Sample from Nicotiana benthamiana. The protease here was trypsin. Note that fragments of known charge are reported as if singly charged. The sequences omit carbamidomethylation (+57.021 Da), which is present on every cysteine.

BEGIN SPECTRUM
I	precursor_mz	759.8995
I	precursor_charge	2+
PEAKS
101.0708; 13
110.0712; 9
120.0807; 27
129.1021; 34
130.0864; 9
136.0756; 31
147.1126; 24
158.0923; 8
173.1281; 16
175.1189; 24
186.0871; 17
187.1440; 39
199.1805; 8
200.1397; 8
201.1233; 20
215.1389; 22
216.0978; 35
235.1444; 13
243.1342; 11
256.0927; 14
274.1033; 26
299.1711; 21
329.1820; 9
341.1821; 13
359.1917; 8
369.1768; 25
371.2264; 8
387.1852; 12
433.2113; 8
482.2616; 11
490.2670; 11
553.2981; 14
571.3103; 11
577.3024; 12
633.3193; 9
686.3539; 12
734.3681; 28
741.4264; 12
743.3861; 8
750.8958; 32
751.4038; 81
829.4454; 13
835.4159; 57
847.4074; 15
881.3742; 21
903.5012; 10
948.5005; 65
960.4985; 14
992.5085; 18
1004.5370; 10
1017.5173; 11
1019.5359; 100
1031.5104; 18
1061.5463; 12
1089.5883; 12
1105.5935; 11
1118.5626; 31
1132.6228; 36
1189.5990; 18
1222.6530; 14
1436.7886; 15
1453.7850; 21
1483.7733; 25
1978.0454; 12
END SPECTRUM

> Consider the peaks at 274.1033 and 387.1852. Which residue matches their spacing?
The observed gap, 113.0819, agrees with the residue mass of leucine or isoleucine (L/I), 113.0841.

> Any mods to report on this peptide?
Modifications to report: none.

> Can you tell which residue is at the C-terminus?
Lysine (K)

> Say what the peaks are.
147.1126: y1; 633.3193: y6; 734.3681: y7; 835.4159: y8; 948.5005: y9; 1019.5359: y10; 1132.6228: y11; 274.1033: b3; 387.1852: b4; 571.3103: b6; 129.1021: y1-H2O; 130.0864: y1-NH3; 256.0927: b3-H2O; 369.1768: b4-H2O; 482.2616: b5-H2O; 553.2981: b6-H2O; 359.1917: a4; 750.8958: prec-H2O++; 173.1281: int SL-CO; 187.1440: int LT-CO; 201.1233: int SL; 215.1389: int LT; 371.2264: int GSLL

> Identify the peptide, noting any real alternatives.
{"EGSLLALTTSDNGIK": "fairly high"}

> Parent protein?
Topless-related protein 1-like isoform X1 (LOC104247201, A0A1U7YEA7, Nicotiana sylvestris), residues 642 to 656 (shared; other genes: 2).

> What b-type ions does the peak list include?
b3, b4 and b6.

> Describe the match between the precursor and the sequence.
m/z calculated: 759.9041. Resulting error: -6.1 ppm.

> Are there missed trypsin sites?
None.